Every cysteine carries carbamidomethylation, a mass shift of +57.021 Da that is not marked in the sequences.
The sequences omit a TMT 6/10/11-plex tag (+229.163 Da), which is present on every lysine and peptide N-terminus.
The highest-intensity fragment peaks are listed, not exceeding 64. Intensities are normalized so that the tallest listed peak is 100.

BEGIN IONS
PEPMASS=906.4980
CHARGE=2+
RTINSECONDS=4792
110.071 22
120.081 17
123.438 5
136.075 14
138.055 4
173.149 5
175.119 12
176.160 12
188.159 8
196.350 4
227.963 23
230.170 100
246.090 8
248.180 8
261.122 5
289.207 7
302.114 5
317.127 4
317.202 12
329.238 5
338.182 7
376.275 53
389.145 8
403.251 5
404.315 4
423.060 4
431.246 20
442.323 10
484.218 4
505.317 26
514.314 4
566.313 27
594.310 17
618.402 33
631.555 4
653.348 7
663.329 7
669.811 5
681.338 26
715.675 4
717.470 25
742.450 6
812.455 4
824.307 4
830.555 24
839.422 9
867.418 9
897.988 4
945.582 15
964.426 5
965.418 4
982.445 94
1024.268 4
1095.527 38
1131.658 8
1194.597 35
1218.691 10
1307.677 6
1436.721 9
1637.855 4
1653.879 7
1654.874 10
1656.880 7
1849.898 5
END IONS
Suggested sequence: SNYSWDIVIEK
Estimated probability: 99%
Molecular formula: C78[13C]8H132N16[15N]2O24
Calculated mass: 1810.9871 Da
Intensity explained: 74%
Backbone bonds with an ion: 10 of 10
Species: Drosophila melanogaster
Precursor neutral mass: 1810.981 Da
Order not fixed by the main ion series: none
Interpreted peaks:
- 136.075: immonium Y
- 230.170: cleaved tag
- 289.207: a1
- 302.114: internal WD
- 317.202: b1
- 376.275: y1
- 389.145: internal SWD
- 403.251: a2
- 431.246: b2
- 505.317: y2
- 566.313: a3
- 594.310: b3
- 618.402: y3
- 653.348: a4
- 663.329: b4-H2O
- 681.338: b4
- 717.470: y4
- 830.555: y5
- 839.422: a5
- 867.418: b5
- 897.988: prec-NH3^2
- 945.582: y6
- 964.426: b6-H2O
- 965.418: b6-NH3
- 982.445: b6
- 1095.527: b7
- 1131.658: y7
- 1194.597: b8
- 1218.691: y8
- 1307.677: b9
- 1436.721: b10

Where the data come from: The analysed material came from Drosophila melanogaster. Proteolytic enzyme: trypsin. Which instrument and fragmentation? Orbitrap Fusion and HCD.